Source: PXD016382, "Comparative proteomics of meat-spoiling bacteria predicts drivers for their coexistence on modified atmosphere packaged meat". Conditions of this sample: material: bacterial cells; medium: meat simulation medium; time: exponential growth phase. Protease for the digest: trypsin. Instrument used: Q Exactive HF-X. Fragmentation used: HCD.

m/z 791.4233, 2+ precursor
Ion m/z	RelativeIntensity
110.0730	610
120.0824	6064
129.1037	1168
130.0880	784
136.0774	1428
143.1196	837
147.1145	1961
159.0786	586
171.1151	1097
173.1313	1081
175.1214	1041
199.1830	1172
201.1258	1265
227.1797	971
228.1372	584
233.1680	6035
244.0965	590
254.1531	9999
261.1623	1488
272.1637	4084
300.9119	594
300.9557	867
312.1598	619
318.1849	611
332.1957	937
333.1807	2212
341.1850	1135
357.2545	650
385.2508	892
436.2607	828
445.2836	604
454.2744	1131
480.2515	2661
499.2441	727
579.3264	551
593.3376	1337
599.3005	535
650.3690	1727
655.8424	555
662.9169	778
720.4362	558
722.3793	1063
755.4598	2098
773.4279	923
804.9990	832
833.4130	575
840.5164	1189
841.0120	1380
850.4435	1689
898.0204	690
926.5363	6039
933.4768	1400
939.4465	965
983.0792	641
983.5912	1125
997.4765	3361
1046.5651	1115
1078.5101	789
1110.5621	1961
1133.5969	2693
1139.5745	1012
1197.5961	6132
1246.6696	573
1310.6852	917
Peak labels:
Imm-F: 120.0824
y1-H2O: 129.1037
y1-NH3: 130.0880
y1: 147.1145
b2: 159.0786
internal LS-CO: 173.1313
internal LL-CO: 199.1830
internal LS: 201.1258
internal LL: 227.1797
internal LF-CO: 233.1680
b3-H2O: 254.1531
internal LF: 261.1623
b3: 272.1637
internal LFG: 318.1849
y3: 333.1807
a4: 357.2545
b4: 385.2508
b5-H2O: 454.2744
y4: 480.2515
y8 2+: 499.2441
y5: 593.3376
y10 2+: 599.3005
y11 2+: 655.8424
y6: 722.3793
y7-NH3: 833.4130
y7: 850.4435
y8-CH4SO: 933.4768
y8: 997.4765
y9-CH4SO: 1046.5651
y9: 1110.5621
y10-CH4SO: 1133.5969
y10: 1197.5961
y11: 1310.6852
Best candidate: GTLLSIM[Oxidation]QELFGEK (confident)
Formula: C70H116N16O23S
Theoretical neutral mass: 1580.8120 Da
Precursor mass error: +12.7 ppm
Share of listed intensity explained: 67%
Bond coverage: 11 of 13
Protein match: Phenylalanine--tRNA ligase alpha subunit (pheS, A0AB35FXA9)
Protein positions: 234-247
Observed mass: 1580.832 Da